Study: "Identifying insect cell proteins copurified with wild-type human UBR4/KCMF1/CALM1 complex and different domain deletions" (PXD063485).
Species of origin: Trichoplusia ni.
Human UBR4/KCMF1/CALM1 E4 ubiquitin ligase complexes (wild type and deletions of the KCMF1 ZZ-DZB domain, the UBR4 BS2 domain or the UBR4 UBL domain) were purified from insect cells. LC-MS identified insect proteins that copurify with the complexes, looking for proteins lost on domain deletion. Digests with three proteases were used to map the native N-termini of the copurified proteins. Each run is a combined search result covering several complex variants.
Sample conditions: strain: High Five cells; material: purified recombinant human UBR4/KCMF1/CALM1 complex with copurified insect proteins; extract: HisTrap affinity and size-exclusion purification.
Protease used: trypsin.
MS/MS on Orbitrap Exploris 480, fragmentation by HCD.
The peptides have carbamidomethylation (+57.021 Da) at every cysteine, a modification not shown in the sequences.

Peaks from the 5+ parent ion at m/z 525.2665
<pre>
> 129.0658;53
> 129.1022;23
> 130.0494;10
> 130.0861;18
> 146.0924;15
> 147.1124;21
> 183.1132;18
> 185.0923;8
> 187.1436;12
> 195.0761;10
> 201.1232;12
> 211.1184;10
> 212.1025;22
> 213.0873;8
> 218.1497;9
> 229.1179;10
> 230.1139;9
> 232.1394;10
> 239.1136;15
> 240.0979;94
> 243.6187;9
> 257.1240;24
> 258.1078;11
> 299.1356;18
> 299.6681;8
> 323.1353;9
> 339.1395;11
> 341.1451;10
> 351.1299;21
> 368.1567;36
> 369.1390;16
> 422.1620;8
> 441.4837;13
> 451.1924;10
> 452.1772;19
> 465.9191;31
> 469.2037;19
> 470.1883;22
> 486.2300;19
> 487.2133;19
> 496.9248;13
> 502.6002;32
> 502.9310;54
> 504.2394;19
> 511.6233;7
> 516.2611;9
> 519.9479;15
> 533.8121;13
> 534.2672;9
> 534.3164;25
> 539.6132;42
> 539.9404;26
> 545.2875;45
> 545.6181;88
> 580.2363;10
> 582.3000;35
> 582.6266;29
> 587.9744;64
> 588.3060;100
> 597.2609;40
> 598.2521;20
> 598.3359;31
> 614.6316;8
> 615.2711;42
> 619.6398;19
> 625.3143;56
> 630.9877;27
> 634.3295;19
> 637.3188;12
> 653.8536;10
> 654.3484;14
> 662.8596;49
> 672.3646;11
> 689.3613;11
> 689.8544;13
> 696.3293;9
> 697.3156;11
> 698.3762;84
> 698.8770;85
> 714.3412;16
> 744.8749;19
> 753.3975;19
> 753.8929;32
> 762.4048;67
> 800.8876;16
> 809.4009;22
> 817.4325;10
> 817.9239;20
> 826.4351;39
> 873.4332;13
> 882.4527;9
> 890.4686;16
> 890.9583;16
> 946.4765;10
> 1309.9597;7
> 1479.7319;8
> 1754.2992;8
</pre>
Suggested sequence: QQETQVEQQQAEETRHQRAVAK (99%)
Modifications: none
Molecular formula: C106H176N38O40
Mass error: +2.1 ppm
Share of listed intensity explained: 46%
Bond coverage: 13 of 21
From protein: Uncharacterized protein LOC113502290 isoform X1 (LOC113502290, A0A7E5WHH4)
Protein positions: 1695-1716
Residues the ladder does not order: E3-T4, T14-V20
What each peak is:
y(1)-18 129.1022
y(1)-17 130.0861
y(1) 147.1124
y(2)-17 201.1232
int. TQ-18 212.1025
y(2) 218.1497
int. VE 229.1179
int. TQ 230.1139
b(2)-18 239.1136
b(2)-17 240.0979
b(2) 257.1240
int. QE 258.1078
b(3)-18 368.1567
b(3)-17 369.1390
y(12)^3 465.9191
b(4)-18 469.2037
b(4)-17 470.1883
b(4) 487.2133
y(9)^2 533.8121
b(5)-18 597.2609
b(5)-17 598.2521
y(10)^2 598.3359
b(5) 615.2711
y(11)-18^2 653.8536
y(11)-17^2 654.3484
y(11)^2 662.8596
b(6)-18 696.3293
b(6)-17 697.3156
y(12)^2 698.3762
y(12)^2+i 698.8770
b(6) 714.3412
y(13)-18^2 753.3975
y(13)-17^2 753.8929
y(13)^2 762.4048
y(14)-18^2 817.4325
y(14)-17^2 817.9239
y(14)^2 826.4351
y(15)^2 890.4686
y(16)-17^2 946.4765